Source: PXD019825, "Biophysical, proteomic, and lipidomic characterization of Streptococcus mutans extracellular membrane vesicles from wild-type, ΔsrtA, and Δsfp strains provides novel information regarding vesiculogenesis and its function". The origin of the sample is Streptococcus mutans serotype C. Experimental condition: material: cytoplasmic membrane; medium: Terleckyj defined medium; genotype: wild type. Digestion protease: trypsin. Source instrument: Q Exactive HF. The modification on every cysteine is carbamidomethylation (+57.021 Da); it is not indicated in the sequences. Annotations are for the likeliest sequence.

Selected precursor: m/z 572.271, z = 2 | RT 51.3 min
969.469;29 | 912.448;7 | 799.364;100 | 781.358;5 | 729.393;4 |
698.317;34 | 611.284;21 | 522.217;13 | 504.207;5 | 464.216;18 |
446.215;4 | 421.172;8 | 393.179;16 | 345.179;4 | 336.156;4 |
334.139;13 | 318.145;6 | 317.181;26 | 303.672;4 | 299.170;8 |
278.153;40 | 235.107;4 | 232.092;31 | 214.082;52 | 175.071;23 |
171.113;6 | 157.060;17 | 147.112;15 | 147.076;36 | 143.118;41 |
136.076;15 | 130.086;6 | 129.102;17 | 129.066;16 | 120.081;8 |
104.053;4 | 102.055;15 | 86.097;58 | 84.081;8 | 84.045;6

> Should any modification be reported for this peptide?
The answer is no.

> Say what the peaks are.
147.112 -> y1 +K, 278.153 -> y2 +M, 393.179 -> y3 +D, 464.216 -> y4 +A, 611.284 -> y5 +F, 698.317 -> y6 +S, 799.364 -> y7 +T, 912.448 -> y8 +I, 969.469 -> y9 +G, 175.071 -> b2 +SS, 232.092 -> b3 +G, 345.179 -> b4 +I, 129.102 -> y1-H2O, 130.086 -> y1-NH3, 781.358 -> y7-H2O, 157.060 -> b2-H2O, 214.082 -> b3-H2O, 147.076 -> a2, 317.181 -> a4, 143.118 -> int(GI-CO), 171.113 -> int(GI), 235.107 -> int(SF), 318.145 -> int(TSF-H2O), 334.139 -> int(FAD), 336.156 -> int(TSF), 421.172 -> int(SFAD), 84.081 -> immonium K-NH3, 86.097 -> immonium L/I, 104.053 -> immonium M, 120.081 -> immonium F

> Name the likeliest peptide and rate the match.
SSGITSFADMK, probability 0.99

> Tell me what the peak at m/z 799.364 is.
The ion at m/z 799.364 is y7, corresponding to the last 7 residues (TSFADMK), charge 1+.